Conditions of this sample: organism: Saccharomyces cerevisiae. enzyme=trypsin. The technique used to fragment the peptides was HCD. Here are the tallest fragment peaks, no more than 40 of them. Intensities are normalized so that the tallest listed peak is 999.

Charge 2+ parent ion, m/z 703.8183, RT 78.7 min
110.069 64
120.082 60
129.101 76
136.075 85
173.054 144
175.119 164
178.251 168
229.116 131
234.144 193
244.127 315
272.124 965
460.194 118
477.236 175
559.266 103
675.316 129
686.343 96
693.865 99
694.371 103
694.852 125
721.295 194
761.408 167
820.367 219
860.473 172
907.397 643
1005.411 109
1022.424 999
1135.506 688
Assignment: DGVLDSVT[Formyl]DQDSK (prob. 85%)
PTMs: formylation on T8 | Precursor mass error: +0.8 ppm | Explained intensity: 76% | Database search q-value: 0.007 | Residues whose order the peaks leave open: D1-G2, T8-D9, Q10-D11, S12-K13
Labelled peaks: 129.101 is y(1)-H2O+, 173.054 is b(2)+, 229.116 is internal LD, 234.144 is y(2)+, 244.127 is a(3)+, 272.124 is b(3)+, 477.236 is y(4)+, 686.343 is b(7)+, 721.295 is y(6)+, 820.367 is y(7)+, 907.397 is y(8)+, 1005.411 is y(9)-NH3+, 1022.424 is y(9)+, 1135.506 is y(10)+